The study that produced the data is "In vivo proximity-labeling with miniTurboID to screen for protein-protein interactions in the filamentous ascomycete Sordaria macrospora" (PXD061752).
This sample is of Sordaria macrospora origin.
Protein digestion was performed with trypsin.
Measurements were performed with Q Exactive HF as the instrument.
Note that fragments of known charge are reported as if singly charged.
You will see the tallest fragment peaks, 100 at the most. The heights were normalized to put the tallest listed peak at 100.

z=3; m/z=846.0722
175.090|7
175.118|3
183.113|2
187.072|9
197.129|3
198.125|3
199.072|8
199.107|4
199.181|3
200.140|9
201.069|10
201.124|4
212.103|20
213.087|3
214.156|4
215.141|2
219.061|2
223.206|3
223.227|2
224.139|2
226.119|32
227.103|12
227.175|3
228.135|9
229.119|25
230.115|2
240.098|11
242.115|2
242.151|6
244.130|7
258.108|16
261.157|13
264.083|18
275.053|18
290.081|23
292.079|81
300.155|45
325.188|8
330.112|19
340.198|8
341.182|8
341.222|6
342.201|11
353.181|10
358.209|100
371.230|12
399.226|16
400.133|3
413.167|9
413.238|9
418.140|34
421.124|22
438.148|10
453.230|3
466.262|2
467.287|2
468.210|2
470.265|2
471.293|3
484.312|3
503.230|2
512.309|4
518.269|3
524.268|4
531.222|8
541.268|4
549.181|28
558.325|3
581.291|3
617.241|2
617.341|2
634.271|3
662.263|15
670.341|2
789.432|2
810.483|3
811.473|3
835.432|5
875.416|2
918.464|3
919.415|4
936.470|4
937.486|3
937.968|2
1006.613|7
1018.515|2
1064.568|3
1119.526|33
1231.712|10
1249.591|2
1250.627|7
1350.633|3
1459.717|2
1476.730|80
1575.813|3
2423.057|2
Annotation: [(261.157, "y(2) +NK"), (358.209, "y(3) +P"), (471.293, "y(4) +L"), (558.325, "y(5) +S"), (835.432, "y(7) +NY"), (936.470, "y(8) +T"), (1064.568, "y(9) +K"), (1250.627, "y(11) +AD"), (1476.730, "y(13) +PE"), (1575.813, "y(14) +V"), (937.968, "y(17)++ +LDA"), (292.079, "b(2) +MC(+57.02)"), (421.124, "b(3) +E"), (549.181, "b(4) +Q"), (662.263, "b(5) +I"), (244.130, "y(2)-NH3"), (340.198, "y(3)-H2O"), (341.182, "y(3)-NH3"), (918.464, "y(8)-H2O"), (524.268, "y(9)-NH3++"), (581.291, "y(10)-H2O++"), (1459.717, "y(13)-NH3"), (264.083, "a(2)"), (634.271, "a(5)"), (183.113, "internal-SL-H2O"), (187.072, "internal-DA"), (197.129, "internal-VP"), (199.107, "internal-PE-CO"), (199.181, "internal-IL-CO"), (201.124, "internal-SL"), (212.103, "internal-PN"), (214.156, "internal-QI-CO"), (227.103, "internal-PE"), (227.175, "internal-IL"), (229.119, "internal-LD"), (230.115, "internal-EQ-CO"), (240.098, "internal-EQ-H2O"), (242.151, "internal-QI"), (258.108, "internal-EQ"), (290.081, "internal-C(+57.02)E"), (300.155, "internal-LDA"), (325.188, "internal-LPN"), (342.201, "internal-ILD"), (399.226, "internal-LDAV"), (413.167, "internal-PEAD"), (413.238, "internal-ILDA"), (418.140, "internal-C(+57.02)EQ"), (470.265, "internal-QILD"), (531.222, "internal-C(+57.02)EQI")]
ID: MC(+57.02)EQILDAVPEADKTNYSLPNK (secure)
Error: -1.5 ppm
Intensity explained: 71%
Cleavages seen: 14 of 21
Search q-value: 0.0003
Protein: Uricase (SMACR_02127, A0A8S8ZWE1)
Protein positions: 247-268
Taxon: Sordaria macrospora
Neutral mass: 2535.195 Da